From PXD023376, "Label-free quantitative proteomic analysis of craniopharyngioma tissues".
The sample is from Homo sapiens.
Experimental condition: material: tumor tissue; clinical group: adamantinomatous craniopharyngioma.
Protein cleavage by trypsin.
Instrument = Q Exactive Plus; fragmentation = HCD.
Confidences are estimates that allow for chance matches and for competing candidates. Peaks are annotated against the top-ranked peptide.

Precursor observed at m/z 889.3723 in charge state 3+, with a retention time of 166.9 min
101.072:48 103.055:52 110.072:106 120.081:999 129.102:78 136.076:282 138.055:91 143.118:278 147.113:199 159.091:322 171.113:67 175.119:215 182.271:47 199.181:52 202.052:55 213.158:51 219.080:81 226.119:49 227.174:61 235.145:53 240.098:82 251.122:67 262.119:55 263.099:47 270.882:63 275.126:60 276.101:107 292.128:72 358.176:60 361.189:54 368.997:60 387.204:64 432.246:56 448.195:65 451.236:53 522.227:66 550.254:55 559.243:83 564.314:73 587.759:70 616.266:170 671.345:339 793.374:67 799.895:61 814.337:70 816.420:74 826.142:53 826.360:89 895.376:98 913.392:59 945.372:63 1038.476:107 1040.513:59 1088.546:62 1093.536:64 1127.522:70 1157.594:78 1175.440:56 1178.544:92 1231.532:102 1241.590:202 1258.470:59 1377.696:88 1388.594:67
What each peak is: [(147.113, "y1"), (522.227, "y4"), (945.372, "y7"), (1175.440, "y9"), (275.126, "b2"), (550.254, "b4"), (826.360, "b6"), (913.392, "b7"), (559.243, "b9 2+"), (587.759, "b10 2+"), (1231.532, "b11"), (616.266, "b11 2+"), (129.102, "y1-H2O"), (895.376, "b7-H2O"), (448.195, "b7-H2O 2+"), (262.119, "int FGG"), (292.128, "int SFG"), (101.072, "imm Q"), (110.072, "imm H"), (120.081, "imm F")]
Candidates: {"HHFQEFSFGGGLFDDM(+15.99)FEDMEK": "50%", "HHFQEFSFGGGLFDDMFEDM(+15.99)EK": "45%"}
The peaks do not settle the modification site.
Precursor neutral mass: 2665.095 Da